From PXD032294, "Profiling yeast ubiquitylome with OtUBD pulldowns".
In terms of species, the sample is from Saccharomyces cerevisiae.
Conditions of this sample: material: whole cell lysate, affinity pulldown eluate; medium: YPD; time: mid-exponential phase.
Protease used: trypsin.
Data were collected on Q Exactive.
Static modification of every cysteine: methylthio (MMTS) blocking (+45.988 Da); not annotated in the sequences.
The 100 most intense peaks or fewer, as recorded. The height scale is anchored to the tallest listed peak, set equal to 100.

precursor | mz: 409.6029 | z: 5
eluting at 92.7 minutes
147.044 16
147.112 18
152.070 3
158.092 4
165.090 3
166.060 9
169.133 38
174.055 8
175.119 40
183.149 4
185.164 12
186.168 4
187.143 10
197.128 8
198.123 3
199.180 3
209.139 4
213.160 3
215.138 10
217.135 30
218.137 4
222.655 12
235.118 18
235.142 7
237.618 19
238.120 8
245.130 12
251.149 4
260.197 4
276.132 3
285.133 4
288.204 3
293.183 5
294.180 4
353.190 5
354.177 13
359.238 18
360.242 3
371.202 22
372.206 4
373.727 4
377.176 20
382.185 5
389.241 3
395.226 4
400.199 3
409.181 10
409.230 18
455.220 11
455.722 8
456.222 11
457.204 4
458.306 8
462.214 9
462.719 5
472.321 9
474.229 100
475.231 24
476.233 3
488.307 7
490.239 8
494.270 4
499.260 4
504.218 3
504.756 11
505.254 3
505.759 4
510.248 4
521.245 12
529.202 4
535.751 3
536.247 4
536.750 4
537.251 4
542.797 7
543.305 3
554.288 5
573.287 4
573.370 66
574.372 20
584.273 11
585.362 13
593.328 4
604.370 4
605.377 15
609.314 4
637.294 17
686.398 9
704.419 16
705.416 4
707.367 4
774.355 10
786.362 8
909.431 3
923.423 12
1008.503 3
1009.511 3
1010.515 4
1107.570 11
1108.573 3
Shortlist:
1. YPHFQVHYVVHYPSDR (fairly high)
Modified residues: none | Formula: C97H130N26O24 | Calculated mass: 2042.9751 Da | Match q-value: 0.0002 | Protein: Plasma membrane-associated coenzyme Q6 reductase PGA3 (PGA3, Q12746) | Position in protein: 234-249 | Protein's organism: Saccharomyces cerevisiae | Residues the ladder does not order: Y1-H7, S14-D15
Fragment ions: 175.119 is y_1 +R, 377.176 is y_3 +SD, 474.229 is y_4 +P, 237.618 is y_4^2, 637.294 is y_5 +Y, 774.355 is y_6 +H, 909.431 is b_7, 455.220 is b_7^2, 536.750 is b_8^2 +Y, 158.092 is y_1-NH3, 456.222 is y_4-H2O, 457.204 is y_4-NH3, 382.185 is internal PHF, 400.199 is internal VHY, 609.314 is internal PHFQV, 238.120 is y_4^2+i, 455.722 is b_7^2+i, 475.231 is y_4+i, 476.233 is y_4+2i, 537.251 is b_8^2+i
Probable second peptide in the scan: KQNVPFHEFDTFK (4+), giving 147.112 is y_1, 294.180 is y_2, 371.202 is b_3, 395.226 is y_3, 786.362 is y_6, 923.423 is y_7